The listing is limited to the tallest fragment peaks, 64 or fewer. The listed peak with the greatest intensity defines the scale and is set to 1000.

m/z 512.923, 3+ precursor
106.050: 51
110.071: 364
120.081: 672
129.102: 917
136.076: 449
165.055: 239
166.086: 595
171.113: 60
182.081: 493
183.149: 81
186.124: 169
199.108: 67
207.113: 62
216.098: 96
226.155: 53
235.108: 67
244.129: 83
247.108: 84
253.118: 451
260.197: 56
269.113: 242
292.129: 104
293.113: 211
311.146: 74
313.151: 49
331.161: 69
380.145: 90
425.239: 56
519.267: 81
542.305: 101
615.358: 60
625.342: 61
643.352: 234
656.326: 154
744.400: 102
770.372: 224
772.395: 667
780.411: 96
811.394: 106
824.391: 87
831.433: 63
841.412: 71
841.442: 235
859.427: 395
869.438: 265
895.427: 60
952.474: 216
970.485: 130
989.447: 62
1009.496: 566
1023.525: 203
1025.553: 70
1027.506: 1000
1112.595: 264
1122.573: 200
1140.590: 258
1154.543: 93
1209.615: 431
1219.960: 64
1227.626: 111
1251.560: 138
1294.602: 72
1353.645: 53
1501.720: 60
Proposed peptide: RAYQHGGVTGLSQY (very high)
Theoretical neutral mass: 1535.7481 Da
Source protein: Regulator of nonsense transcripts 1 (UPF1, Q92900)
Protein's organism: Homo sapiens
Peak annotations: 1027.506 b10+, 1009.496 b10-H2O+, 182.081 y1+, 136.076 Y immonium, 1209.615 b12-H2O+, 110.071 H immonium, 869.438 b8+, 1112.595 a11+, 1140.590 b11+, 841.442 a8+, 770.372 b7+, 952.474 b9-H2O+, 293.113 y2-NH3+, 1122.573 b11-H2O+, 656.326 b5+, 970.485 b9+, 1227.626 b12+, 292.129 y2-H2O+, 216.098 internal SQ, 380.145 y3-NH3+, 519.267 b4+, 235.108 internal AY, 207.113 internal AY-CO, 171.113 internal GL

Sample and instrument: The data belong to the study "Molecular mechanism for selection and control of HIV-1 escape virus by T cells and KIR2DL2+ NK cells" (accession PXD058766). The study's record names Homo sapiens and Human immunodeficiency virus 1. The study examines how HLA-C*12:02-restricted CD8+ T cells select an HIV-1 Pol escape mutant (PolV472A) and how KIR2DL2+ NK cells recognise cells infected with it. HLA class I immunopeptidomes were profiled from CD4.221-C*12:02 cells infected with wild-type NL4-3 or the PolV472A mutant virus, each sample split into odd and even HPLC fraction pools. Recorded for this sample: strain: CD4.221-C*12:02; material: B lymphoblastoid cells; treatment: HIV-1 NL4-3 PolV472A infection; genotype: virus Pol V472A mutant; time: 3 days post infection; extract: HLA class I peptides (W6/32 immunoprecipitation); fraction: odd fraction pool. Protease treatment was omitted before the peptides were measured. Which instrument? Q Exactive HF.